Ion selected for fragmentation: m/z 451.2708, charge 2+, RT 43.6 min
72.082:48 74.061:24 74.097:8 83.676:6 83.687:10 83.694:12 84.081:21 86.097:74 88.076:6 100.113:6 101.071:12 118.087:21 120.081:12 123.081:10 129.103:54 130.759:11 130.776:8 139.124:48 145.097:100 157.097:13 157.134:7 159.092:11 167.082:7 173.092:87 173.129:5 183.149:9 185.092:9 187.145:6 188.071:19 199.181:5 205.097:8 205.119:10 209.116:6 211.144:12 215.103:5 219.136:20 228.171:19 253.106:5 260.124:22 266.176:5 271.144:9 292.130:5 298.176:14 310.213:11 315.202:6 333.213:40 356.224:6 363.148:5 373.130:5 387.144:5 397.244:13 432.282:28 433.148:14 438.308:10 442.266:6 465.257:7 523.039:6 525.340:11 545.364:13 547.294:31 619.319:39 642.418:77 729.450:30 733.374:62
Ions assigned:
| m/z | ion |
|---|---|
| 118.087 | y1 |
| 205.119 | y2 |
| 333.213 | y3 |
| 432.282 | y4 |
| 545.364 | y5 |
| 642.418 | y6 |
| 729.450 | y7 |
| 173.092 | b2 |
| 260.124 | b3 |
| 315.202 | y3-H2O |
| 356.224 | y7-H2O++ |
| 74.061 | a1 |
| 145.097 | a2 |
| 442.266 | precursor-H2O++ |
| 157.097 | int. SP-CO |
| 167.082 | int. SP-H2O |
| 183.149 | int. PL-CO |
| 185.092 | int. SP |
| 211.144 | int. PL |
| 228.171 | int. VK |
| 298.176 | int. SPL |
| 310.213 | int. PLV |
| 397.244 | int. SPLV |
| 438.308 | int. PLVK |
| 525.340 | int. PLVKS |
| 72.082 | imm(V) |
| 84.081 | imm(K-NH3) |
| 86.097 | imm(L/I) |
Call: TASPLVKSV (very strong)
Elemental formula: C40H72N10O13
Theoretical neutral mass: 900.5280 Da
Mass error: -1.1 ppm
Cleavages seen: 7 of 8
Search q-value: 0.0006
Protein: Rho GTPase-activating protein 11A (ARHGAP11A, Q6P4F7)
Residues: 866-874

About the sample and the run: The origin of the sample is Homo sapiens. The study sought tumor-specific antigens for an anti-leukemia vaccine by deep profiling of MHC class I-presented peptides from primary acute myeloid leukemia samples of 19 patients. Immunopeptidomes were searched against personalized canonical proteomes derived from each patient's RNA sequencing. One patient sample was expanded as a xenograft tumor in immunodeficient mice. Recorded for this sample: material: leukemic blasts; clinical group: acute myeloid leukemia; extract: MHC class I peptides. No protease digestion was performed before the peptides were measured. Data were collected on Q Exactive HF.